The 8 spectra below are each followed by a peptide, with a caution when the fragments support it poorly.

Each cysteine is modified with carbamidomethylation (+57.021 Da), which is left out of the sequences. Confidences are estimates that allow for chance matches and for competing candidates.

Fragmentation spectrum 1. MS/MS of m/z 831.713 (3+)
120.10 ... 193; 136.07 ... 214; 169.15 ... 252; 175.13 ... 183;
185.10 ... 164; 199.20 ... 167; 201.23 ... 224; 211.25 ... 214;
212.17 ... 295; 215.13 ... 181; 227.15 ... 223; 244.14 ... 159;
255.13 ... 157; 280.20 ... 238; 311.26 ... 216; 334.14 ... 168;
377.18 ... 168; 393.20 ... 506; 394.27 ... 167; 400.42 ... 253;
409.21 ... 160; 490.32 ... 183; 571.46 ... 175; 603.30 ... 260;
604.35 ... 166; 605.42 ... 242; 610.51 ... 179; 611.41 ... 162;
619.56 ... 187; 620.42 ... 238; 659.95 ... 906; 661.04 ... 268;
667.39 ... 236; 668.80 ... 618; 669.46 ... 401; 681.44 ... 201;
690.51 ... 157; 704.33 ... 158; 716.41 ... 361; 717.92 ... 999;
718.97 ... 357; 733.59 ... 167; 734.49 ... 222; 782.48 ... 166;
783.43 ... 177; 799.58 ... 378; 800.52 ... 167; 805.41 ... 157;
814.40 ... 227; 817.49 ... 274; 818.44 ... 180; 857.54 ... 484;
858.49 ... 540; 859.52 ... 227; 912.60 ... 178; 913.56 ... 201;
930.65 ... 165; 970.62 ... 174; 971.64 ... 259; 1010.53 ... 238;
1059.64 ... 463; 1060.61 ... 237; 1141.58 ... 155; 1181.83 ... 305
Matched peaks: 175.13 = y1, 280.20 = b3, 377.18 = y3, 393.20 = b4, 394.27 = b4 iso1, 409.21 = b8²⁺, 490.32 = b5 or y4, 603.30 = b6, 605.42 = y5, 620.42 = y11-H3PO4²⁺, 669.46 = y11²⁺, 704.33 = y6, 716.41 = b7, 717.92 = y12²⁺, 782.48 = y13²⁺, 817.49 = b8, 818.44 = b8 iso1, 912.60 = b9-H2O, 930.65 = b9, 1059.64 = b10, 1060.61 = b10 iso1
Peptide matches:
1. AAHLPLLTIEPPSDS[+79.9663]S[+79.9663]VDLSDR (confidence 0.50)
2. AAHLPLLTIEPPS[+79.9663]DS[+79.9663]SVDLSDR (confidence 0.25)
3. AAHLPLLTIEPPS[+79.9663]DSS[+79.9663]VDLSDR (confidence 0.25)
Same sequence; the site is what is uncertain.
Protein: IQ motif and SEC7 domain-containing protein 2 (IQSEC2, Q5JU85) | Measured neutral mass: 2492.117 Da

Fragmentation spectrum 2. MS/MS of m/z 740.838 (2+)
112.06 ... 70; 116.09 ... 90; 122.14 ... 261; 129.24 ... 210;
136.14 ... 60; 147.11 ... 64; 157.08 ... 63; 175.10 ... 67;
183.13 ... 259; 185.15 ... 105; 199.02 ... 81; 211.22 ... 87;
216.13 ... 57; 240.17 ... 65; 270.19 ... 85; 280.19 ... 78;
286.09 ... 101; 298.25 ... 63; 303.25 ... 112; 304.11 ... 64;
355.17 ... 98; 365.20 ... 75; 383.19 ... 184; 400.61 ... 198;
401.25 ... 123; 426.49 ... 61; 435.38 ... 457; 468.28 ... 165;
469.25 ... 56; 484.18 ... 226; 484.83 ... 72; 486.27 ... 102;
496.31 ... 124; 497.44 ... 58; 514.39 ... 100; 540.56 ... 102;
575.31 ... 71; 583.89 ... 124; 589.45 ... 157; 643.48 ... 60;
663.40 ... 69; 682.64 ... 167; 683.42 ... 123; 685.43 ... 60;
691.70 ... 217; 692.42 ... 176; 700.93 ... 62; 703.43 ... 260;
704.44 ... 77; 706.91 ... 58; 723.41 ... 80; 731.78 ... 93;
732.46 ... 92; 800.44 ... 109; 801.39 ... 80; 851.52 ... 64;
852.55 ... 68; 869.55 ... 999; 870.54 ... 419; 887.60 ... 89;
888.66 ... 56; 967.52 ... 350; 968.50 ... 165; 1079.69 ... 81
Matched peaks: 129.24 = y1-H2O, 147.11 = y1, 286.09 = b3-H2O, 303.25 = y2, 383.19 = b4-H2O, 401.25 = b4, 435.38 = y8-H3PO4²⁺, 486.27 = a5, 496.31 = b5-H2O, 514.39 = b5, 583.89 = y11-H3PO4²⁺, 589.45 = y10²⁺ or y5-NH3, 685.43 = y6-H2O, 703.43 = y6, 704.44 = y6 iso1, 731.78 = p-H2O²⁺, 852.55 = y7-H2O, 869.55 = y8-H3PO4, 967.52 = y8, 968.50 = y8 iso1, 1079.69 = y10-H3PO4
Peptide matches:
1. ESSPIPS[+79.9663]PTSDRK (confidence 0.70)
2. ESSPIPSPTS[+79.9663]DRK (confidence 0.20)
3. ESSPIPSPT[+79.9663]SDRK (confidence 0.05)
Same sequence; the site is what is uncertain.
Protein: Spectrin beta chain, non-erythrocytic 1 (SPTBN1, Q01082) | Measured neutral mass: 1479.661 Da

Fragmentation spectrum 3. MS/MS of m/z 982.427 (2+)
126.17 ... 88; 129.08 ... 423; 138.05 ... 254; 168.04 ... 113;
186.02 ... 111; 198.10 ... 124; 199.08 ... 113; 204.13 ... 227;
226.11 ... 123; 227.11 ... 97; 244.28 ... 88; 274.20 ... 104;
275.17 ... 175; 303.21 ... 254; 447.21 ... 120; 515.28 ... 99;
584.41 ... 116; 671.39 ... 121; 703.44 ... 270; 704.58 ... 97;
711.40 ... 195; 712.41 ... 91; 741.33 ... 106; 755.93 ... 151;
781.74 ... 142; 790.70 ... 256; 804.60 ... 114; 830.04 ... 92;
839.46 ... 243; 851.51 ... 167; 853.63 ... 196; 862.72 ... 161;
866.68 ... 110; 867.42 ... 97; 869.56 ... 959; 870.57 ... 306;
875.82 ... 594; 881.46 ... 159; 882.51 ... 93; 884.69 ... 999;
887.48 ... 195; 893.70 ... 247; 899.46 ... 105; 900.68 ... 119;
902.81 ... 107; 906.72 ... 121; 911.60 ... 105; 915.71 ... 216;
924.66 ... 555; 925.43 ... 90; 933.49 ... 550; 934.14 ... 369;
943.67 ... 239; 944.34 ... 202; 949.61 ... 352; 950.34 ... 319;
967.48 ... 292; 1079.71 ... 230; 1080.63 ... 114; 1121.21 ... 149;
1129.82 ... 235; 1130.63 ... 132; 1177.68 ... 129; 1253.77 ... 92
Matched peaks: 129.08 = y1-H2O, 303.21 = y2, 515.28 = b5-H3PO4, 703.44 = y6, 704.58 = y6 iso1, 867.42 = b8-NH3, 869.56 = y8-H3PO4, 884.69 = b8, 899.46 = b9-H3PO4, 933.49 = p-H3PO4²⁺, 967.48 = y8, 1079.71 = y10-H3PO4, 1177.68 = y10, 1253.77 = y12-H3PO4
Peptide matches:
1. TSS[+79.9663]KESSPIPS[+79.9663]PTSDRK (confidence 0.35)
2. TSSKESS[+79.9663]PIPS[+79.9663]PTSDRK (confidence 0.20)
3. T[+79.9663]SSKESSPIPS[+79.9663]PTSDRK (confidence 0.15)
4. TS[+79.9663]SKESSPIPS[+79.9663]PTSDRK (confidence 0.05)
5. none of these (confidence 0.25)
Same sequence; the site is what is uncertain.
Measured neutral mass: 1962.839 Da

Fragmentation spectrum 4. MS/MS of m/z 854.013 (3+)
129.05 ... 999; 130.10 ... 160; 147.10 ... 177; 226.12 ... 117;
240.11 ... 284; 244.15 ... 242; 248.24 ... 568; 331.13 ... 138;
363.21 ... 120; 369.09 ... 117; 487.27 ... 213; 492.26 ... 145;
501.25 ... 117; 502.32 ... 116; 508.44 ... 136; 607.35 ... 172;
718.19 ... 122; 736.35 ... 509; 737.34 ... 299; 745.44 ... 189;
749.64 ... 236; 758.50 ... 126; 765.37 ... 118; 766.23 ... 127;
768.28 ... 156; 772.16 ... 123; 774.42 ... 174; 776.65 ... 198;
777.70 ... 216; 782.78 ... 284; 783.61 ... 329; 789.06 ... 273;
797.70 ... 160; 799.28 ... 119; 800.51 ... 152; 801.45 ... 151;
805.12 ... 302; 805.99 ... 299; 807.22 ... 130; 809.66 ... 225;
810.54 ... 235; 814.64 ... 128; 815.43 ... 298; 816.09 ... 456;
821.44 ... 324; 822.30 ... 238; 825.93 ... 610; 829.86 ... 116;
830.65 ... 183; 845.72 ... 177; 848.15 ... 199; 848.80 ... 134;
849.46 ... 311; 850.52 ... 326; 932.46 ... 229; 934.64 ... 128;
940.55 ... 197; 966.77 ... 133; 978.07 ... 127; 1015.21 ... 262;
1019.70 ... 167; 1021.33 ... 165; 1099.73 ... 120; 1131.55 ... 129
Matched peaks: 129.05 = y1-H2O, 147.10 = y1, 244.15 = b5²⁺, 248.24 = y2, 331.13 = b3, 363.21 = y3, 487.27 = b5, 492.26 = y4, 607.35 = y5, 736.35 = y6, 737.34 = y6 iso1, 821.44 = p-H3PO4³⁺, 849.46 = y7, 932.46 = y8-H3PO4, 1099.73 = b19²⁺, 1131.55 = y9
Peptide matches:
1. KSDGVKESSES[+79.9663]TNTT[+79.9663]IEDEDTK (confidence 0.15)
2. KSDGVKESS[+79.9663]ESTNTT[+79.9663]IEDEDTK (confidence 0.10)
3. KSDGVKES[+79.9663]SESTNTT[+79.9663]IEDEDTK (confidence 0.10)
4. KSDGVKESSEST[+79.9663]NTT[+79.9663]IEDEDTK (confidence 0.10)
5. none of these (confidence 0.55)
Same sequence; the site is what is uncertain.
Measured neutral mass: 2559.017 Da

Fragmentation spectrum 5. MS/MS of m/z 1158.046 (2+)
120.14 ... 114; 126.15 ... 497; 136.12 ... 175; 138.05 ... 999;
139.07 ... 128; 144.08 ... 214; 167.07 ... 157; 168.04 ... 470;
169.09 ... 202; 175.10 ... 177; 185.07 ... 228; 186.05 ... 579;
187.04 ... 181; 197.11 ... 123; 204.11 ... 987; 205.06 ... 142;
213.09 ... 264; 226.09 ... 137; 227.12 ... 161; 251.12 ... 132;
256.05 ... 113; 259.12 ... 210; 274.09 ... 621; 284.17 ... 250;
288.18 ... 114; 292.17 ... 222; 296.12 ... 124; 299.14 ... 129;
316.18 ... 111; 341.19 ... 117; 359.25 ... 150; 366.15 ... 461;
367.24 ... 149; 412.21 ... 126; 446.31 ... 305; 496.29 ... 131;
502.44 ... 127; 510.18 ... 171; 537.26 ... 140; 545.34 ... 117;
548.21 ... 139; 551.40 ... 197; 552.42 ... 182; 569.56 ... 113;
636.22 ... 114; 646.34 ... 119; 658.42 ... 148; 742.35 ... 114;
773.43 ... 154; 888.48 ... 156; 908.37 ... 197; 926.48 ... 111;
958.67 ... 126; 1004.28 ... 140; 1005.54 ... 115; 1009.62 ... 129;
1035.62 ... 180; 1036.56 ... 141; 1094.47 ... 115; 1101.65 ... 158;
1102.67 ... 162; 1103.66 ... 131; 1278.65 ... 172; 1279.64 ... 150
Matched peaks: 120.14 = imm(F), 175.10 = y1, 185.07 = a2, 213.09 = b2, 284.17 = b3, 288.18 = y2, 341.19 = y3-H2O, 359.25 = y3, 412.21 = b5, 446.31 = y4, 545.34 = y5, 658.42 = y6, 773.43 = y7, 888.48 = y8, 908.37 = b9, 1035.62 = y9, 1036.56 = y9 iso1, 1094.47 = b11, 1278.65 = y12, 1279.64 = y12 iso1
Peptide matches:
1. VLAAGSS[+79.9663]LEEGGEFDDLVSALR (confidence 0.65)
2. VLAAGS[+79.9663]SLEEGGEFDDLVSALR (confidence 0.35)
Same sequence; the site is what is uncertain.
Protein: Disheveled-associated activator of morphogenesis 2 (DAAM2, Q86T65) | Measured neutral mass: 2314.077 Da

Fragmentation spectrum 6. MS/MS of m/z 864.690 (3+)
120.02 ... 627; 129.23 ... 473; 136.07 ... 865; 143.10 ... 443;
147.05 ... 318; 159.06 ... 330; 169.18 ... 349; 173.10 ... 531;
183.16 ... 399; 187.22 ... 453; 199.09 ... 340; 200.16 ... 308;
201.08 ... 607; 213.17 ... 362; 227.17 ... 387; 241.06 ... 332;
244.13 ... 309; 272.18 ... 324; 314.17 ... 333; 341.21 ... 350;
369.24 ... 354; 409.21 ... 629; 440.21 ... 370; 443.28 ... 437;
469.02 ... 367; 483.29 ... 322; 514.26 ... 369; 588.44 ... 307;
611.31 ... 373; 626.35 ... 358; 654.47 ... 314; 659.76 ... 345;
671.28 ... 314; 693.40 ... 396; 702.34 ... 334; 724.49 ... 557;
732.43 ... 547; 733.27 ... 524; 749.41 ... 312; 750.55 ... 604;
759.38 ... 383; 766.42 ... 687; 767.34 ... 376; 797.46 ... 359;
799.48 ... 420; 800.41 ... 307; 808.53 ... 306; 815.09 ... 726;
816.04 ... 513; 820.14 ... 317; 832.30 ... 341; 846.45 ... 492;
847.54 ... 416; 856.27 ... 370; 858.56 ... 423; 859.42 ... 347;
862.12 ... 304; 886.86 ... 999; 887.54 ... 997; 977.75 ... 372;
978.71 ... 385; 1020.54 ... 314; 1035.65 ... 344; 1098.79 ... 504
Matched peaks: no assignments
Peptide matches: no confident match
Measured neutral mass: 2591.048 Da

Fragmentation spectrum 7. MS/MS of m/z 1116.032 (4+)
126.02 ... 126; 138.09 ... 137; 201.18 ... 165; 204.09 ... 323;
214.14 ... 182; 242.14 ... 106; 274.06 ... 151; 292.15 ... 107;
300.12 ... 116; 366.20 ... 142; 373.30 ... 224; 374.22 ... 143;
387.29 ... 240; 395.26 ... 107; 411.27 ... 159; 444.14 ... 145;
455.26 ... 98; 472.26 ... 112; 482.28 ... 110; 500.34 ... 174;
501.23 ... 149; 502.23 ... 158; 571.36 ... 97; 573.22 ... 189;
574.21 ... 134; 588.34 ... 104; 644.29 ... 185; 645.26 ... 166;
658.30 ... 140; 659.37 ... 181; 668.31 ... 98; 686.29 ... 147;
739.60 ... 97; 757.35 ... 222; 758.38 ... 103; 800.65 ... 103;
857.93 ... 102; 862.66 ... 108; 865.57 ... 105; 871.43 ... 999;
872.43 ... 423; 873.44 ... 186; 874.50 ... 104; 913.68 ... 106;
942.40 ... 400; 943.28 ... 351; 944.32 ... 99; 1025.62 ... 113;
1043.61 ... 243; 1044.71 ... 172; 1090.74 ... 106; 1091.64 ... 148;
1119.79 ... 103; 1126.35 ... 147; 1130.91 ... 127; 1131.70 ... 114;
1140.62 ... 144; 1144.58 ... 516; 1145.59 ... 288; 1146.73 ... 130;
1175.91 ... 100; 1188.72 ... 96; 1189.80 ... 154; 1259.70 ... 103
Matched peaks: no assignments
Peptide matches: none found
Measured neutral mass: 4460.099 Da

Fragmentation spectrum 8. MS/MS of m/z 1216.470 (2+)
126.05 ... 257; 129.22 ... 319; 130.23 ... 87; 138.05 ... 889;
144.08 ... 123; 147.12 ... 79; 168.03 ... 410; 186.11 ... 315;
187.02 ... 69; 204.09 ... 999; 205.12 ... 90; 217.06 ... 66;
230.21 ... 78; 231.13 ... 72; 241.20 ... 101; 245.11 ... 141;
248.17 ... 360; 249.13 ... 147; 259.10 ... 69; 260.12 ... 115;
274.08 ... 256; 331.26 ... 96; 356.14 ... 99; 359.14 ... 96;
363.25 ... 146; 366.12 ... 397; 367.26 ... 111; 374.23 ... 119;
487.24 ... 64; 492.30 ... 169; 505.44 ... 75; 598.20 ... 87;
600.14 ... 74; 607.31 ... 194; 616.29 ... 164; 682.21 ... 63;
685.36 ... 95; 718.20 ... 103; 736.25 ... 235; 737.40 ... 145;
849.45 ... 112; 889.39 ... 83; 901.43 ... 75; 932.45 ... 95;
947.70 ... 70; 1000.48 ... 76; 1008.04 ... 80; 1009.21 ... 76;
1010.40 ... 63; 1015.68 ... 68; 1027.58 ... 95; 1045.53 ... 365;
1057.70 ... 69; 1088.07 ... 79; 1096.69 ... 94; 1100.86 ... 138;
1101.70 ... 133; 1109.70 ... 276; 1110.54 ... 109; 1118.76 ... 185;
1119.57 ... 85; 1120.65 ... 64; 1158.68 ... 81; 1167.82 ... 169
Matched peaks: 129.22 = y1-H2O, 147.12 = y1, 230.21 = y2-H2O, 248.17 = y2, 260.12 = b3, 331.26 = a4, 359.14 = b4, 363.25 = y3, 487.24 = b5, 492.30 = y4, 607.31 = y5, 616.29 = b6, 685.36 = b7-H3PO4, 736.25 = y6, 737.40 = y6 iso1, 849.45 = y7, 901.43 = b9-H3PO4, 932.45 = y8-H3PO4, 1167.82 = p-H3PO4²⁺
Peptide matches:
1. SDGVKES[+79.9663]SESTNTT[+79.9663]IEDEDTK (confidence 0.10)
2. SDGVKES[+79.9663]SESTNT[+79.9663]TIEDEDTK (confidence 0.10)
3. SDGVKES[+79.9663]SES[+79.9663]TNTTIEDEDTK (confidence 0.10)
4. SDGVKESS[+79.9663]ESTNTT[+79.9663]IEDEDTK (confidence 0.05)
5. none of these (confidence 0.65)
Same sequence; the site is what is uncertain.
Measured neutral mass: 2430.925 Da

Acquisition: Sample organism: Homo sapiens. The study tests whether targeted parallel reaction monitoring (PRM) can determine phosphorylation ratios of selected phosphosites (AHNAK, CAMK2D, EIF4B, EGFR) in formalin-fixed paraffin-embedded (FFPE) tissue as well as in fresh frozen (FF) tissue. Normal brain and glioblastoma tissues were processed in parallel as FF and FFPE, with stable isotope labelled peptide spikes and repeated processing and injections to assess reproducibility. Spectra were acquired on Orbitrap Fusion Lumos. Fragment masses are of low resolution, good to about 0.5 m/z.